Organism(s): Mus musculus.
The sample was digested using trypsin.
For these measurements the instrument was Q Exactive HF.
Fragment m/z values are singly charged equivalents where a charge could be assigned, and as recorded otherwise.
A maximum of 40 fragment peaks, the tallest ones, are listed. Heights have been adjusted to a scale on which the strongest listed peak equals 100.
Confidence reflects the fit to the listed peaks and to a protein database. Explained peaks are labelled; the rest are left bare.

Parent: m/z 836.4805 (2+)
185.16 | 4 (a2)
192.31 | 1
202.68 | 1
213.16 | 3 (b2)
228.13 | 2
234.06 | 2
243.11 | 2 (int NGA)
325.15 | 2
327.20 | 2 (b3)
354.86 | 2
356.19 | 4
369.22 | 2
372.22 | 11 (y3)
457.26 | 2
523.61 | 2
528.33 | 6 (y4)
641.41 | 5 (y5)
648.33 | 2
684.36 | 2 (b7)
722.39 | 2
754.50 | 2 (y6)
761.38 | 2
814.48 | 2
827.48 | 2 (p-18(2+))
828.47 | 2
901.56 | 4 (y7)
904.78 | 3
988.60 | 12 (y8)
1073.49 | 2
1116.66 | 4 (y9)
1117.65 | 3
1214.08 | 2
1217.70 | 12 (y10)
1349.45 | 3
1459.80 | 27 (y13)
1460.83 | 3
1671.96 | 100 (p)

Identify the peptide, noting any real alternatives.
LVNGATQSFIIRPQK, 99%

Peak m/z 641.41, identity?
m/z 641.41, ion y5, the last 5 residues (IRPQK), charge 1+.

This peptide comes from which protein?
Focal adhesion kinase 1 (Ptk2, P34152), residues 350 to 364.

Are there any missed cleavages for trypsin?
The peptide contains none.

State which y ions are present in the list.
y3, y4, y5, y6, y7, y8, y9, y10 and y13.